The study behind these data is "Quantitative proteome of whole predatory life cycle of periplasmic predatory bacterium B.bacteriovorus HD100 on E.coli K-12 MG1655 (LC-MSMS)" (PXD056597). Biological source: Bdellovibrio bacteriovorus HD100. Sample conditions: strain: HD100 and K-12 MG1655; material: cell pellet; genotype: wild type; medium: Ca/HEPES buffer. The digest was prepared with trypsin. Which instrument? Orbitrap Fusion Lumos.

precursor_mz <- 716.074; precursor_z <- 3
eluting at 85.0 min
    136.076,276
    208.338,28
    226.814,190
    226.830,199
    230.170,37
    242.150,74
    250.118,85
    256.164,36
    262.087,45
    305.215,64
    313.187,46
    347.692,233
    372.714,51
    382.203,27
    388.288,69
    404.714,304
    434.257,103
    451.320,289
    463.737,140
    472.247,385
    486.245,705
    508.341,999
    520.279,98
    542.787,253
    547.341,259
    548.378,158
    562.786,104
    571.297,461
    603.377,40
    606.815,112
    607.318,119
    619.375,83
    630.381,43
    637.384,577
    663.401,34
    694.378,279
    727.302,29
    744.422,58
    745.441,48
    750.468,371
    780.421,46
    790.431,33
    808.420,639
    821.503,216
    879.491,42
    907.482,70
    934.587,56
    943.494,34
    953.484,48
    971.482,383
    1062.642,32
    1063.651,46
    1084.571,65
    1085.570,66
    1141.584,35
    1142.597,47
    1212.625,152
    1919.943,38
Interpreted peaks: y2 = 508.341; b4 = 808.420; y3 = 637.384; b5 = 971.482; y4 = 750.468; y1 = 451.320; b3 = 694.378; imm. Y = 136.076; b2 = 547.341; y5 = 821.503; b8 = 1212.625; b1 = 434.257; y3-H2O = 619.375; internal IGA = 242.150; b5-CH4SO = 907.482; b6 isotope = 1085.570; b6 = 1084.571; cleaved tag = 305.215; b4-CH4SO = 744.422; y6 = 934.587; b7 isotope = 1142.597; a4 = 780.421; internal GALA = 313.187; internal M(ox)N = 262.087; b3-CH4SO = 630.381; internal ALA = 256.164; b7 = 1141.584; a5 = 943.494; y8 = 1062.642
Putative peptide: (tmtpro)-EIM(ox)NYIGALALEGK(tmtpro), confident, 99%
Modified residues: a TMTpro tag on the N-terminus, oxidation on M3 and a TMTpro tag on K14
Chemical formula: C84[13C]14H162N18[15N]4O28S
Calculated monoisotopic mass: 2145.2001 Da
Bond coverage: 13 of 13
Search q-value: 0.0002
Source protein: Serine protein kinase (prkA, Q6MR70)
Protein positions: 597-610
Order not fixed by the main ion series: none